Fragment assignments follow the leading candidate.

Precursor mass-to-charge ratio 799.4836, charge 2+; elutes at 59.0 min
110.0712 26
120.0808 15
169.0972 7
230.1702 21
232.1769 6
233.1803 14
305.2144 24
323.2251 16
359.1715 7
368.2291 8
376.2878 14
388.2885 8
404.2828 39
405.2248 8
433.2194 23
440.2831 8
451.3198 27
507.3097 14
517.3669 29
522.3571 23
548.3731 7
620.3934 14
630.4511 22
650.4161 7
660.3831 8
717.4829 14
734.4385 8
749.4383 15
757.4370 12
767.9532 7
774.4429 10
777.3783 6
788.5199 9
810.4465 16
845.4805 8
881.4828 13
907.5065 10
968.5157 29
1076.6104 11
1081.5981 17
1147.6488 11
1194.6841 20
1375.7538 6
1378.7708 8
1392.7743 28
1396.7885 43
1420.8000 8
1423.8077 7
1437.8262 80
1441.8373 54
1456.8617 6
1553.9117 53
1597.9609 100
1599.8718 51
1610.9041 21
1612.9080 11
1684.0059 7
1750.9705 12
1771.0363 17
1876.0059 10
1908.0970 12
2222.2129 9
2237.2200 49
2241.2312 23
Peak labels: y1 +K(tmtpro) 451.3198 | y2 +A 522.3571 | y3 +Q 650.4161 | y4 +C(cam) 810.4465 | y5 +A 881.4828 | y6 +S 968.5157 | y7 +L 1081.5981 | y8 +L 1194.6841 | b1 +(tmtpro)-V 404.2828 | b2 +L 517.3669 | b3 +L 630.4511 | b4 +S 717.4829 | b5 +A 788.5199 | b7 +C(cam)Q 1076.6104 | b8 +A 1147.6488 | a1 376.2878 | p 1597.9609 | whole tag 305.2144
Best match: (tmtpro)-VLLSAC(cam)QAK(tmtpro) - 99%
PTMs: a TMTpro tag on the N-terminus, carbamidomethylation on C6 and a TMTpro tag on K9; Explained intensity: 35%; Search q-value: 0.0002; Protein match: Ankyrin repeat domain 34B (Ankrd34b, D3ZKP1); Location: 136-144; Organism: Rattus norvegicus; Precursor neutral mass: 1596.953 Da; Residues whose order the peaks leave open: none

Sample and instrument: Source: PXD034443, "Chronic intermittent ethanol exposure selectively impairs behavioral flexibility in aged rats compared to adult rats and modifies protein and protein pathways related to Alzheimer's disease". Sample: Rattus norvegicus. Sample conditions: material: hippocampus; time: aged (70 weeks old at start); tmt mix: ethanol gavage and water gavage rats; fraction: 20. The proteins had been digested by trypsin. Data acquired on Q Exactive HF.